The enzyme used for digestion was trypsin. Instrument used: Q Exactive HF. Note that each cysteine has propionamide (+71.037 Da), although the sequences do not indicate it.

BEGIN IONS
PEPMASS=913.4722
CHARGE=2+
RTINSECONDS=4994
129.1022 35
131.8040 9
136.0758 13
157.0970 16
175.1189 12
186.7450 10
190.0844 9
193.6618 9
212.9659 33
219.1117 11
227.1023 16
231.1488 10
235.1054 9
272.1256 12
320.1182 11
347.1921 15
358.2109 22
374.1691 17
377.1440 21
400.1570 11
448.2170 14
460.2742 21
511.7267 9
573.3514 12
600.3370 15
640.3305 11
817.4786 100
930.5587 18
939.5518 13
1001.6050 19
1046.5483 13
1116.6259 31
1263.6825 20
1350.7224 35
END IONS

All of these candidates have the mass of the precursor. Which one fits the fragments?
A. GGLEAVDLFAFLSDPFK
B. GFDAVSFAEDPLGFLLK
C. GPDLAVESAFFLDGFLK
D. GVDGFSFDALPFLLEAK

D, peptide GVDGFSFDALPFLLEAK. Matched b and y ions: 0 for A, 1 for B, 0 for C and 11 for D.

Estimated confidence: confident, 99%
Assigned peaks: a2 at 129.1022; b2 at 157.0970; int(FS) at 235.1054; b3 at 272.1256; y3 at 347.1921; int(LPF) at 358.2109; y4 at 460.2742; y5 at 573.3514; int(PFLLE) at 600.3370; y7 at 817.4786; y8 at 930.5587; y9 at 1001.6050; y10 at 1116.6259; y11 at 1263.6825; y12 at 1350.7224